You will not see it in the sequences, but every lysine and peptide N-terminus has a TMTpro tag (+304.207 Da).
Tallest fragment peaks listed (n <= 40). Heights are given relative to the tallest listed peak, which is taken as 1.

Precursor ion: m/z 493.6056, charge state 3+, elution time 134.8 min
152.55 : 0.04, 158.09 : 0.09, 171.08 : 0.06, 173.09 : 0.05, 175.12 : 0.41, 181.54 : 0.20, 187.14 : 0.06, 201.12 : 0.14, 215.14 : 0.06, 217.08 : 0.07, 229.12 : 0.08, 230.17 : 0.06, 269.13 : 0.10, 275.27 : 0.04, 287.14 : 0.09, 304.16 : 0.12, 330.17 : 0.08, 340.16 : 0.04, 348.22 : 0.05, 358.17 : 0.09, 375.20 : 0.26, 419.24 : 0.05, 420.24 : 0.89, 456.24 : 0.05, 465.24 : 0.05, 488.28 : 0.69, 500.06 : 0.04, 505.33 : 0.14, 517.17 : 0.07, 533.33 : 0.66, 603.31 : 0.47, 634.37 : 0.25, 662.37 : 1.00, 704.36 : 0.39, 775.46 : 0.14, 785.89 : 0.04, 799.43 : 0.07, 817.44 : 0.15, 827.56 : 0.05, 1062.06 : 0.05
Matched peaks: 175.12 (y1); 304.16 (y2); 375.20 (y3); 488.28 (y4); 603.31 (y5); 704.36 (y6); 817.44 (y7); 420.24 (b1); 533.33 (b2); 662.37 (b3); 775.46 (b4); 158.09 (y1-NH3); 287.14 (y2-NH3); 358.17 (y3-NH3); 799.43 (y7-H2O); 505.33 (a2); 634.37 (a3); 187.14 (internal LT-CO); 201.12 (internal DL-CO); 215.14 (internal LT); 217.08 (internal TD); 229.12 (internal DL); 330.17 (internal LTD)
Top hit: DLELTDLAER
Estimated confidence: almost certain
Competing matches: none close
Chemical formula: C57[13C]7H108N14[15N]2O23
Error: +0.1 ppm
Backbone bonds with an ion: 9 of 9
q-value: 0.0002
Precursor neutral mass: 1477.795 Da
Order taken from the database: none

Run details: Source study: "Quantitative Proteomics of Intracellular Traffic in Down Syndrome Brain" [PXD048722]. Derived from Mus musculus. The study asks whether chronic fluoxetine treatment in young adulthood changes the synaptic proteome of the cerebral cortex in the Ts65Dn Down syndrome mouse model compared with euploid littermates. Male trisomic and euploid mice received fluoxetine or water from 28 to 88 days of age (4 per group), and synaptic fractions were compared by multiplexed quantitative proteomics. Cortex synaptic (Triton-insoluble) fraction; urea/thiourea extraction, barocycler trypsin digestion, TMTpro 16plex labelling, high-pH reversed-phase fractionation with concatenation; nanoLC C18 on Orbitrap Eclipse with FAIMS (CV -45/-60/-75), HCD MS2. Experimental condition: strain: Ts65Dn x B6C3F1 offspring; material: cerebral cortex synaptic fraction; extract: Triton-insoluble synaptic fraction. Proteolysis: trypsin.